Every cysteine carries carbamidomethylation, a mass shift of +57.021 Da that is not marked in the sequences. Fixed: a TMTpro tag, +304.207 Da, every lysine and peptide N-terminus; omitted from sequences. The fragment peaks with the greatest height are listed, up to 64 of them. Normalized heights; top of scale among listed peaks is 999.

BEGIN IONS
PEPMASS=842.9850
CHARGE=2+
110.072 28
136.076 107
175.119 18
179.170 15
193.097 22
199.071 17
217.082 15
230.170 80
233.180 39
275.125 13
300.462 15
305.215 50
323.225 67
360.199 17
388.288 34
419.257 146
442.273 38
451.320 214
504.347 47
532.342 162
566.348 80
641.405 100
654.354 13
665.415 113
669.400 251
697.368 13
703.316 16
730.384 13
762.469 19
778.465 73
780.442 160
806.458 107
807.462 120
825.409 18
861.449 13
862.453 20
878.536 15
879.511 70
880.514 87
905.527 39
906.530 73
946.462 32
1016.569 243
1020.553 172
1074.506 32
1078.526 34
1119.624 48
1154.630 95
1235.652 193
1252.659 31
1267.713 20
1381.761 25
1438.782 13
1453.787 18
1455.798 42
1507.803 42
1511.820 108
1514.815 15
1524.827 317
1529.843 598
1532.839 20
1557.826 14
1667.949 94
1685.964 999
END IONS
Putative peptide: NLHHVDVDK (confidence 0.99)
Modified residues: only the fixed ones
Calculated mass: 1683.9553 Da
Error: +0.1 ppm
Intensity explained: 36%
Bonds covered: 8 of 8
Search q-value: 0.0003
From protein: Titin (TTN, A0A9F5I8Y1)
Location: 16710-16718
Residues the ladder does not order: none
What each peak is:
451.320,y1
566.348,y2
665.415,y3
780.442,y4
879.511,y5
1016.569,y6
419.257,b1
532.342,b2
669.400,b3
806.458,b4
905.527,b5
1020.553,b6
1119.624,b7
504.347,a2
641.405,a3
778.465,a4
110.072,H immonium
305.215,tag ion

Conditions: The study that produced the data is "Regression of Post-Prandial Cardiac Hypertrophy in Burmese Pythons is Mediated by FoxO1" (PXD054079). Species: Python bivittatus. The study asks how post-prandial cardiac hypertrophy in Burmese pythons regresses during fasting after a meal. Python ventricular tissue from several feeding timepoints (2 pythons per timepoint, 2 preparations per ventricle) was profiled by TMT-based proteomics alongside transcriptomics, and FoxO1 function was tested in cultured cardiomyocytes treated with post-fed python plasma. Conditions of this sample: material: heart ventricle tissue; mixed: pooled feeding timepoints (TMT multiplex). Enzymatic digestion was performed using trypsin. The instrument was Q Exactive HF-X. Multiply charged fragments may be listed at their singly charged m/z, since the data were charge-deconvoluted.